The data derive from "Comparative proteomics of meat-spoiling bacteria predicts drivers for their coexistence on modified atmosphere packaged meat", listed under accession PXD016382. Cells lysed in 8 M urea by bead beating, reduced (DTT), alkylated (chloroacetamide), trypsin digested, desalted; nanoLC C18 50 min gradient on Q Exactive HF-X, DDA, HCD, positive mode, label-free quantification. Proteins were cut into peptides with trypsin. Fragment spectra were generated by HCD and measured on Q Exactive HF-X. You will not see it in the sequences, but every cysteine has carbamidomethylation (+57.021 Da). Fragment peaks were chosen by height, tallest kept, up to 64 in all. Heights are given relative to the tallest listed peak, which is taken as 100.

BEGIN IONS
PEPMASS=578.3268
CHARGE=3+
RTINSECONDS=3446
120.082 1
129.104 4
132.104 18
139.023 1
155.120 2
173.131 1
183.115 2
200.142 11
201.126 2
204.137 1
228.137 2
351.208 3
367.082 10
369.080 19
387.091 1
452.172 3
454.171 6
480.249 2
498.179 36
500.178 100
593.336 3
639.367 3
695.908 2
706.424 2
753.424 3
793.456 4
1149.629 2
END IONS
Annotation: y2 +GK (204.137), y3 +F (351.208), y4 +E (480.249), y5 +L (593.336), y6 +I (706.424), y7 +S (793.456), y10 +DQI (1149.629), y11++ +K (639.367), y12++ +I (695.908), y13++ +D (753.424), b2 +NI (228.137), y1-H2O (129.104), a2 (200.142), immonium F (120.082)
Candidates:
* NIDIKDQISILEFGK [0.99]
Chemical formula: C78H129N19O25; Monoisotopic mass: 1731.9407 Da; Intensity explained: 18%; Cleavages seen: 10 of 14; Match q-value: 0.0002; Protein match: Toxic anion resistance protein (RAK27_13155, A0AAW9JS43); Taxon: Carnobacterium maltaromaticum; Precursor neutral mass: 1731.959 Da; Stretches of unproven order: N1-I2, D6-I8, G14-K15